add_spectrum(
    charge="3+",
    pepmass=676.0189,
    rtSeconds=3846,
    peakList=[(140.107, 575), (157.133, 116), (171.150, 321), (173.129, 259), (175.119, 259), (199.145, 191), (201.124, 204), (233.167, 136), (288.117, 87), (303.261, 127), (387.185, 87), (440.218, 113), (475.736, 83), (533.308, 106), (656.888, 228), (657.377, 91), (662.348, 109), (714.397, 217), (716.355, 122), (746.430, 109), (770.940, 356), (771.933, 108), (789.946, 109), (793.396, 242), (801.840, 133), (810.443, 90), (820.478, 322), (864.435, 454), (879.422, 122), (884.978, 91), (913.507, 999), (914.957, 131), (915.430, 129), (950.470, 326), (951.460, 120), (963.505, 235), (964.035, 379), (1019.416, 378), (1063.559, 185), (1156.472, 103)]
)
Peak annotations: 288.117 ATD internal, 387.185 VATD internal, 440.218 b9++, 475.736 b10++, 533.308 y4, 662.348 y5, 793.396 y6, 864.435 y7, 879.422 b9, 950.470 b10, 963.505 y8, 1063.559 b11
Top candidate: GLGHQVATDALVAMEK[Propionyl]AMK
How sure: 25%
Alternatives: GLGHQVATDALVAMEKAMK[Propionyl] (10%)

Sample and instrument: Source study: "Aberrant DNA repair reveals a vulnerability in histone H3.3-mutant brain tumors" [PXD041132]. Organism(s): Homo sapiens. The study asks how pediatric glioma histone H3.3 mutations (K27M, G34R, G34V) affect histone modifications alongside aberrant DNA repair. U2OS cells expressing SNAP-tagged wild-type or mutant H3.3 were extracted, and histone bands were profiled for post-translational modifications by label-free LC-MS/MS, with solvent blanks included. Sample details: strain: U2OS; material: cells (histone gel bands from total extract). The peptides come from proteins digested with trypsin. Instrument used: Q Exactive HF. Fragmentation used: HCD.